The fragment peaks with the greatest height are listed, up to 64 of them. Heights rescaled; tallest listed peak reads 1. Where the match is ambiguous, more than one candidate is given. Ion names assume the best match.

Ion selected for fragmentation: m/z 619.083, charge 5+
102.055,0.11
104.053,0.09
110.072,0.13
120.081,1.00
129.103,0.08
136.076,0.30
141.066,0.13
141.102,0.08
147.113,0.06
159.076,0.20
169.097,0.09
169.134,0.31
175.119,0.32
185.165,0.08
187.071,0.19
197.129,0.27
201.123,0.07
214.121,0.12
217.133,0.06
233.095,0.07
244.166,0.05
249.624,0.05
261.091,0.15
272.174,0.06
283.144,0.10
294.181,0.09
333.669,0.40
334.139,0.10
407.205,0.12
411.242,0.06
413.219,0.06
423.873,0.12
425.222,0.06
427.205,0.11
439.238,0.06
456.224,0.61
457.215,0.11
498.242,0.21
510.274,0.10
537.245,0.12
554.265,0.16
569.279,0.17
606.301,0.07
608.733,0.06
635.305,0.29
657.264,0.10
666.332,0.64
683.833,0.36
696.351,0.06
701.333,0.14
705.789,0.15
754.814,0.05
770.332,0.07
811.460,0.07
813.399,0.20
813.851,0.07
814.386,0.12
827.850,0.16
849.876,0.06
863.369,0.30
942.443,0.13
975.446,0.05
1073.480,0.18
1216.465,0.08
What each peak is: {"immonium E": 102.055, "immonium M": 104.053, "immonium H": 110.072, "immonium F": 120.081, "immonium Y": 136.076, "int. AP-28": 141.102, "a(2)": 159.076, "int. AP": 169.097, "int. PV-28": 169.134, "y(1)": 175.119, "b(2)": 187.071, "int. PV": 197.129, "int. ME-28": 233.095, "y(4)(2+)": 249.624, "int. ME": 261.091, "int. PPV": 294.181, "y(6)(2+)": 333.669, "b(3)": 334.139, "y(7)(2+)": 407.205, "int. PPFA": 413.219, "y(11)(3+)": 423.873, "int. PPVM": 425.222, "y(3)": 427.205, "y(12)(3+)": 456.224, "y(4)": 498.242, "int. PPPFA": 510.274, "y(9)(2+)": 537.245, "int. PPVME": 554.265, "y(5)": 569.279, "b(10)(2+)": 608.733, "y(11)(2+)": 635.305, "b(11)(2+)": 657.264, "y(6)": 666.332, "y(12)(2+)": 683.833, "int. PPVMEF": 701.333, "b(12)(2+)": 705.789, "y(7)": 813.399, "b(14)(2+)": 827.850, "b(15)(2+)": 863.369, "y(8)": 942.443, "y(9)": 1073.480, "b(10)": 1216.465}
Best match: GEFYSEN[Deamidated]HHNPPPFAPPVMEFPAAHDR - about even / GEFYSENHHN[Deamidated]PPPFAPPVMEFPAAHDR - about even
Positional isomers that this scan does not fully resolve.
From protein: Bactericidal permeability-increasing protein (BPI, P17213)
Residues: 257-283
Organism: Homo sapiens
Precursor neutral mass: 3090.379 Da

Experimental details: organism=Homo sapiens. Sample details: method: Q Exactive, LC-MS/MS. The protein sample was treated with trypsin for digestion. The spectra were recorded with HCD fragmentation.